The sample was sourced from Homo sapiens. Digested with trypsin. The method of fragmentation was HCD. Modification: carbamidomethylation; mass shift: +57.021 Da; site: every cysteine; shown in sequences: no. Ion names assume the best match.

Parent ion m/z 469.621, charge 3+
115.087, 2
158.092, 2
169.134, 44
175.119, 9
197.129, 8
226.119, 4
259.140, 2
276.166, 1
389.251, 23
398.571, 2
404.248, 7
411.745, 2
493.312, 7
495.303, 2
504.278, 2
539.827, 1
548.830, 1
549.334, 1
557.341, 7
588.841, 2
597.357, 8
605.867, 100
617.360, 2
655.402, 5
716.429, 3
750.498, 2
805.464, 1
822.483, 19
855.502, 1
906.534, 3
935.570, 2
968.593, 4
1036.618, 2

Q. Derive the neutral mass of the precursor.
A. With 1.00728 as the proton mass, (m/z − 1.00728) × 3 = 1405.841 Da.

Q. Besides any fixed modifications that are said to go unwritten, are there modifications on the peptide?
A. No, none.

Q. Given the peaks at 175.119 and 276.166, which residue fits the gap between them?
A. The two peaks differ by 101.047; this matches threonine (T), residue mass 101.048.

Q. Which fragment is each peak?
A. 158.09: y1-NH3 | 169.13: a2 | 175.12: y1 | 197.13: b2 | 226.12: internal PQ | 259.14: y2-NH3 | 276.17: y2 | 389.25: y3 | 404.25: y10+++ | 493.31: y8++ | 495.30: internal PQLR | 504.28: y4 | 548.83: y9-NH3++ | 549.33: y9-NH3++ 13C | 557.34: y9++ | 597.36: y10-NH3++ | 605.87: y10++ | 617.36: y5 | 655.40: y11++ | 716.43: y6 | 855.50: y7-NH3 | 968.59: y8-NH3

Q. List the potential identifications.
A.
  PVPQLRVLDLTR (99%)